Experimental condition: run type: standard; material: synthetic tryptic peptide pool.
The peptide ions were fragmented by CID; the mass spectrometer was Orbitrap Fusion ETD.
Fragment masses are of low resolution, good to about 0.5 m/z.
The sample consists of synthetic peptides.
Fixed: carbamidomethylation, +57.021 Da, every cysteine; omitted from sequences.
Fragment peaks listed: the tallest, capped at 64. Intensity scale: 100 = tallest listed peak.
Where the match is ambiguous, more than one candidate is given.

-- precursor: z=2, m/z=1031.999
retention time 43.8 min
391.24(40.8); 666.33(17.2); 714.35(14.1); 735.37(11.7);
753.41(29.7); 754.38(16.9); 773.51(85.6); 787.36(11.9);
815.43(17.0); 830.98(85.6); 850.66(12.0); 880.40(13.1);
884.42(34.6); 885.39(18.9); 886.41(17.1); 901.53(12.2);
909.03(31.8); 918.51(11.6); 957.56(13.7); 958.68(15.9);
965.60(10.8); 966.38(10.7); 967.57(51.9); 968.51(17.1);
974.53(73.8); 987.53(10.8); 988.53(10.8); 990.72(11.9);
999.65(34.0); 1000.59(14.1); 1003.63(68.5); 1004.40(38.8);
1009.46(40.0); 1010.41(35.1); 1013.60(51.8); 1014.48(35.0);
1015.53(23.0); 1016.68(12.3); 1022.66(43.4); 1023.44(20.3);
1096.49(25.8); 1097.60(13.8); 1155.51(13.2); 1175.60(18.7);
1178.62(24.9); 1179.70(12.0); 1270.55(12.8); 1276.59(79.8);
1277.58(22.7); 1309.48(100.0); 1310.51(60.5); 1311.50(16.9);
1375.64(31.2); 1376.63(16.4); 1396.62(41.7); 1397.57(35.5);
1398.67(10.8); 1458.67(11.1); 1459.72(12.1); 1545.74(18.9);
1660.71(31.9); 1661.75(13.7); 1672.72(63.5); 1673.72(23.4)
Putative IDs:
  DMGVN[Deamidated]GLVTCSLTSHVPFK (99%)
PTMs: deamidation on N5; Chemical formula: C89H143N23O29S2; Measured neutral mass: 2061.983 Da; Order taken from the database: G6-L7, S11-L12, S14-V16, P17-K19
Peak annotations:
* 773.51 = y14++
* 830.98 = y15++
* 1276.59 = y11
* 974.53 = y18++
* 1672.72 = b16
* 1022.66 = p-H2O++
* 391.24 = y3
* 1660.71 = y15
* 909.03 = y17++
* 1375.64 = y12
* 1673.72 = b16 iso1
* 1015.53 = y9
* 1277.58 = y11 iso1
* 1545.74 = y14
* 1175.60 = y10
* 815.43 = y7
* 1376.63 = y12 iso1
* 714.35 = y6
* 1661.75 = y15 iso1
* 880.40 = y16++
* 1016.68 = y9 iso1
* 787.36 = b8
* 965.60 = y18-H2O++